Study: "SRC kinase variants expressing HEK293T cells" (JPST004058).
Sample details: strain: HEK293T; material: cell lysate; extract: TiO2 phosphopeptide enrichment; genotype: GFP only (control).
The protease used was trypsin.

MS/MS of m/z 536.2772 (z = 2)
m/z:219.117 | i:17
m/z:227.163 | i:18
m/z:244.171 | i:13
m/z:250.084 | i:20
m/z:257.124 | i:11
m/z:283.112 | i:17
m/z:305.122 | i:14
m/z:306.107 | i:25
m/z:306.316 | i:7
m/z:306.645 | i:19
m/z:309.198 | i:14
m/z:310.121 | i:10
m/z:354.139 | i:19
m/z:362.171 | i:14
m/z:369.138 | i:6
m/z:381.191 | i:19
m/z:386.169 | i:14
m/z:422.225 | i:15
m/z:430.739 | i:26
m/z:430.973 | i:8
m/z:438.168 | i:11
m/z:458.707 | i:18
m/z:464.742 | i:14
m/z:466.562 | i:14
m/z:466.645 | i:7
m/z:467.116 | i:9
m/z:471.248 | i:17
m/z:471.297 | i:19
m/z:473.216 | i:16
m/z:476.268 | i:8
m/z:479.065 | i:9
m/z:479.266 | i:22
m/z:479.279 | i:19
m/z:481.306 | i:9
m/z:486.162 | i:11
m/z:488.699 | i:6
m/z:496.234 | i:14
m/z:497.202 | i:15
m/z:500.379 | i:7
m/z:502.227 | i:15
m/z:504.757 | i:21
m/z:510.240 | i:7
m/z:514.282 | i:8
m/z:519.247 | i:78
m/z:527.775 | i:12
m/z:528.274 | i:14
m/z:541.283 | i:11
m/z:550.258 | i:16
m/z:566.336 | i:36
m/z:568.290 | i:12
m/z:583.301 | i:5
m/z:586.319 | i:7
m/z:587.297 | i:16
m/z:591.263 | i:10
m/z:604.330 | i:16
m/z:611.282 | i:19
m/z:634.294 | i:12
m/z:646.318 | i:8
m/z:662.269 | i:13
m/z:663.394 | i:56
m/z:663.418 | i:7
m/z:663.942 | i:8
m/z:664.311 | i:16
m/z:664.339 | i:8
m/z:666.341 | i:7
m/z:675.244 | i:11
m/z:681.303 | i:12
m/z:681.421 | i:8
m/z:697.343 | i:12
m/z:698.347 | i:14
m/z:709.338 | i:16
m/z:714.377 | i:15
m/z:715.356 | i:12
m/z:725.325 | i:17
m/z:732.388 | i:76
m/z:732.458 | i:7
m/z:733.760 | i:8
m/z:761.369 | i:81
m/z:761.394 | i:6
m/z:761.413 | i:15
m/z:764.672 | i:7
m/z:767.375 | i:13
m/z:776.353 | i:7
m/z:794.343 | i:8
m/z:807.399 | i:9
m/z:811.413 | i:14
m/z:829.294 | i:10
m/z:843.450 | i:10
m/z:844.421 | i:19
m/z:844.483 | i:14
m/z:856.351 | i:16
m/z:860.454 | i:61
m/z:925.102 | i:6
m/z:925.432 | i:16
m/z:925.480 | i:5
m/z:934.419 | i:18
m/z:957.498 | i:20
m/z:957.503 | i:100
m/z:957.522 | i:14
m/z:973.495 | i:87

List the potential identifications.
NPQQQESLK
Assignment confidence: very high

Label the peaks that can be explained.
y4 (476.268), y5 (604.330), y6 (732.388), y7 (860.454), y8 (957.498), b6 (725.325), b8 (925.432), y5-H2O (586.319), y5-NH3 (587.297), y6-H2O (714.377), y6-NH3 (715.356), b7-H2O (794.343)

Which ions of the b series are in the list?
b6 and b8.

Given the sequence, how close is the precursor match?
That is an error of +3.9 ppm, since the calculated m/z is 536.2751.

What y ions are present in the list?
y4, y5, y6, y7 and y8.